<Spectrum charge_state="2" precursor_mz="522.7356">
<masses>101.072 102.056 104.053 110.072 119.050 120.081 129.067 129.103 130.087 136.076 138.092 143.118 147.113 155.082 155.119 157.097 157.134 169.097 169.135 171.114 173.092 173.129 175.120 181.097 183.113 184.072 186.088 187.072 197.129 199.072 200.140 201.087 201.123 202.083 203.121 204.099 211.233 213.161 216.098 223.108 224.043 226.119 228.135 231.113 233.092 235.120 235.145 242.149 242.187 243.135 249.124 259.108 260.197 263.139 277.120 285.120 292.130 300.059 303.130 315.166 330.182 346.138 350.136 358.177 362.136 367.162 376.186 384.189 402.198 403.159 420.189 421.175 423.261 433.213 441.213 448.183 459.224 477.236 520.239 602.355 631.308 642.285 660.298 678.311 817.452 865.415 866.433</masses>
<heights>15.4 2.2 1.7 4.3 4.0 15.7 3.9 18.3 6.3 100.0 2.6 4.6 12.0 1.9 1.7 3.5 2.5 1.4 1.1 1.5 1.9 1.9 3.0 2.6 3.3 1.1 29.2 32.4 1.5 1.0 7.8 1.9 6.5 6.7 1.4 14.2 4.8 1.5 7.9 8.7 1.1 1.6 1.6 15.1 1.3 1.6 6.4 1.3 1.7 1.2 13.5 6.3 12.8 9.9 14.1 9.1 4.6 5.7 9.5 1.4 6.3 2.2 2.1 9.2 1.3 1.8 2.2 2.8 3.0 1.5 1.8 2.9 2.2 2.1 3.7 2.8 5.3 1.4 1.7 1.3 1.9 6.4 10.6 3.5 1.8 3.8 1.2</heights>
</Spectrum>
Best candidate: EFVTNSYQG (99%)
PTMs: none; Elemental formula: C46H65N11O17; Calculated monoisotopic mass: 1043.4560 Da; Matched intensity: 61%; Bond coverage: 5 of 8; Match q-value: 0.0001; Residues whose order the peaks leave open: E1-F2, N5-S6, Q8-G9
Matched peaks: 204.099 is y2, 367.162 is y3, 277.120 is b2, 376.186 is b3, 477.236 is b4, 678.311 is b6, 186.088 is y2-H2O, 187.072 is y2-NH3, 350.136 is y3-NH3, 259.108 is b2-H2O, 358.177 is b3-H2O, 459.224 is b4-H2O, 660.298 is b6-H2O, 102.056 is a1, 249.124 is a2, 173.129 is internal VT-CO, 183.113 is internal VT-H2O, 184.072 is internal NS-H2O, 201.123 is internal VT, 202.083 is internal NS, 216.098 is internal TN, 285.120 is internal TNS-H2O, 292.130 is internal YQ, 303.130 is internal TNS, 315.166 is internal VTN, 402.198 is internal VTNS, 101.072 is imm. Q, 120.081 is imm. F, 136.076 is imm. Y

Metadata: Sample origin: Bacillus subtilis subsp. subtilis str. 168. B. subtilis 168 cells crosslinked in cell with DSSO or untreated, lysed, native size-exclusion co-fractionation, trypsin digestion, C18 cleanup; label-free LC-MS/MS on Q Exactive HF with Ultimate 3000, 90 min gradient; MaxQuant peak lists. Enzyme used for proteolysis: trypsin.